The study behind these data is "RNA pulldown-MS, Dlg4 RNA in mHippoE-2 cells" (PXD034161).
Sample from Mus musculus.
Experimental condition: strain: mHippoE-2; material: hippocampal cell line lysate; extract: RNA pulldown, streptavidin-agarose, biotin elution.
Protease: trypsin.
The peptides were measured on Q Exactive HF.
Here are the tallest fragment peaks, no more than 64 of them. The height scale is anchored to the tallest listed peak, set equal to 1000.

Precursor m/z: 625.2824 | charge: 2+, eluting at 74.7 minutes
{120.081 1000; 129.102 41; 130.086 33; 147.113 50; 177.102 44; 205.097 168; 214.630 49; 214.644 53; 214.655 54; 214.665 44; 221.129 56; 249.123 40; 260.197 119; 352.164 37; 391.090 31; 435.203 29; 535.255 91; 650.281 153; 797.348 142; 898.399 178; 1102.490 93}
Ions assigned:
| m/z | ion |
|---|---|
| 120.081 | immonium F |
| 898.399 | y(7) |
| 205.097 | b(2) |
| 650.281 | y(5) |
| 797.348 | y(6) |
| 260.197 | y(2) |
| 1102.490 | y(9) |
| 535.255 | y(4) |
| 221.129 | int(FT-CO) |
| 147.113 | y(1) |
| 177.102 | a(2) |
| 129.102 | y(1)-H2O |
| 249.123 | int(FT) |
| 352.164 | b(3) |
| 130.086 | y(1)-NH3 |
| 391.090 | int(N(deam)C(cam)D) |
| 435.203 | b(4)-H2O |
Candidate sequences:
1. FGFTFN(deam)C(cam)DIK: almost certain
Chemical formula: C58H80N12O17S
Calculated monoisotopic mass: 1248.5485 Da
Intensity explained: 92%
Bond coverage: 8 of 9
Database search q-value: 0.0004
Precursor neutral mass: 1248.550 Da
Order taken from the database: C7-D8